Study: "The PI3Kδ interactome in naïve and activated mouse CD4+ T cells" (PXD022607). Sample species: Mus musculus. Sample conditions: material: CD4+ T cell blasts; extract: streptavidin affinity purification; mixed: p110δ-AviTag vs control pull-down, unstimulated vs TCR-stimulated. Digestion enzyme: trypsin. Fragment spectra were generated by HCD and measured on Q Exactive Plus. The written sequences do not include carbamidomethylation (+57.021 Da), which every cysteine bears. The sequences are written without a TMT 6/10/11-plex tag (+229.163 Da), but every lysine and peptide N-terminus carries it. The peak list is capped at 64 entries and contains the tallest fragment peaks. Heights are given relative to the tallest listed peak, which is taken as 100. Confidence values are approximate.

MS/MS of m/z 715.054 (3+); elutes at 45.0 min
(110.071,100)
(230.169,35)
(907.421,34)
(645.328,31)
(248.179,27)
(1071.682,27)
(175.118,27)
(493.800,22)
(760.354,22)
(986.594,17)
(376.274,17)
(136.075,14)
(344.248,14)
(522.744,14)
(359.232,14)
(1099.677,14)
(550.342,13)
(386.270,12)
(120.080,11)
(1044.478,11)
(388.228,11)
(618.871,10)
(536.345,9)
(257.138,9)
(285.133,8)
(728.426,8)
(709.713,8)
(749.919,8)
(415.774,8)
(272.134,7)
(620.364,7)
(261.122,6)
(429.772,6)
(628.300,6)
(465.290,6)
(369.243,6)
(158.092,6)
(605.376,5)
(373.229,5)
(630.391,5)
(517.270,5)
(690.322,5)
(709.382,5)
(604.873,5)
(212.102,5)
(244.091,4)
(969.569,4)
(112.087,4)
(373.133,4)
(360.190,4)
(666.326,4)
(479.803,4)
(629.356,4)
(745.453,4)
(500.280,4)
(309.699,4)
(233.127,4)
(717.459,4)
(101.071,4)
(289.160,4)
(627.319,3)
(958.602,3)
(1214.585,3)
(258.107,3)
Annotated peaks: y1 175.118; y2 289.160; y3 388.228; y4 517.270; y5 645.328; y6 760.354; y7 907.421; y8 1044.478; y8^2 522.744; y10 1214.585; b1 386.270; b4 745.453; b4^2 373.229; b5^2 429.772; b6^2 465.290; b7 986.594; b7^2 493.800; b8 1099.677; b8^2 550.342; b9^2 618.871; b11^2 749.919; y1-NH3 158.092; y2-NH3 272.134; y5-H2O 627.319; y5-NH3 628.300; b3-NH3 629.356; b4-NH3 728.426; b7-NH3 969.569; a4 717.459; a7 958.602; a8 1071.682; prec-NH3^3 709.382; internal-PY-CO 233.127; internal-DQ 244.091; internal-HF-CO 257.138; internal-QE 258.107; internal-PY 261.122; internal-HF 285.133; internal-PYV 360.190; internal-DQE 373.133; imm(Q) 101.071; imm(H) 110.071; imm(R-NH3) 112.087; imm(F) 120.080; imm(Y) 136.075; tag ion 230.169; prec-NH3^3 M+1 709.713
Best candidate: RPYVIAGLHFDQEVNR (very high, 99%)
Modifications: only the fixed ones
Elemental formula: C94[13C]4H152N27[15N]O26
Matched intensity: 80%
Bonds covered: 13 of 15
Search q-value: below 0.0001
Residues the ladder does not order: P2-V4